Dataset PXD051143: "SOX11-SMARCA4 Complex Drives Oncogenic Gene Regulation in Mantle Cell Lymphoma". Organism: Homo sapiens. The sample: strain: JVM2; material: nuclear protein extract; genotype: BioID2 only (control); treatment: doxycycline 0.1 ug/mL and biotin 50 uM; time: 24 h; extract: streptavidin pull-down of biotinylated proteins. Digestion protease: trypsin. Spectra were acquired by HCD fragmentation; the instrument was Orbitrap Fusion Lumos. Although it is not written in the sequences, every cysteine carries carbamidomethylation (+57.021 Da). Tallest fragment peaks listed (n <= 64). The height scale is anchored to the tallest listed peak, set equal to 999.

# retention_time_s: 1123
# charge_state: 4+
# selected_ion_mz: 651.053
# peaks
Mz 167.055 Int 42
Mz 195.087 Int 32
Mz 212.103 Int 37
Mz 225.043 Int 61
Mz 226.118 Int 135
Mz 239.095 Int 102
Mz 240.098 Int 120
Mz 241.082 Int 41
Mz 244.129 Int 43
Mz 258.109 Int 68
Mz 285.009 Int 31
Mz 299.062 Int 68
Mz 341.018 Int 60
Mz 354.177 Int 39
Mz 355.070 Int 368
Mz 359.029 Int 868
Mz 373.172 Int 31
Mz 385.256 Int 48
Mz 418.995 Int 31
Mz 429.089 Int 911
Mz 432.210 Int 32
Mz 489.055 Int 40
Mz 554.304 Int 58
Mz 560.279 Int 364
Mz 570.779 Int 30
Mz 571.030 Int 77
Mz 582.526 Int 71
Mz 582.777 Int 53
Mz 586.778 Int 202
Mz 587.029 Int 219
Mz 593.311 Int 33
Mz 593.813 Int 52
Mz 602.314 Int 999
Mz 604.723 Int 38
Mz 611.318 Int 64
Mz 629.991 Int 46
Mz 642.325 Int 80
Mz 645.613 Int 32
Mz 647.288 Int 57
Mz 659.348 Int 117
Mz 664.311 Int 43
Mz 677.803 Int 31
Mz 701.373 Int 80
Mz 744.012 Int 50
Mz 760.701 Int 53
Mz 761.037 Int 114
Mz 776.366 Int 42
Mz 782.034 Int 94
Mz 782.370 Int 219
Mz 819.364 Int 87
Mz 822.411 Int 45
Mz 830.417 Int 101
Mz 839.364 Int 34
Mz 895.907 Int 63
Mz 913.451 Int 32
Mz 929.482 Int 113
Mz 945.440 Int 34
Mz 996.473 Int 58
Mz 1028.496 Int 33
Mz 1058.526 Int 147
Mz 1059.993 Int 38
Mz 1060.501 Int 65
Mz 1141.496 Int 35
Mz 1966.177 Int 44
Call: EQPQQTVIADHSLSASHM[Oxidation]ETTM[Oxidation]K 90%
PTMs: oxidation on M18 and oxidation on M22
Elemental formula: C106H173N31O41S2
Monoisotopic mass: 2600.1847 Da
Backbone bonds with an ion: 7 of 22
Residues the ladder does not order: E1-Q2, P3-Q4, A9-H11, S12-K23
Labelled peaks: 240.098 b2-H2O | 241.082 b2-NH3 | 258.109 b2 | 586.778 y21++++ | 587.029 y21++++ isotope | 664.311 y18+++ | 677.803 y12++ | 782.034 y21+++ | 782.370 y21+++ isotope | 839.364 y15++ | 895.907 y16++ | 945.440 y17++ | 1059.993 y19++ | 1060.501 y19++ isotope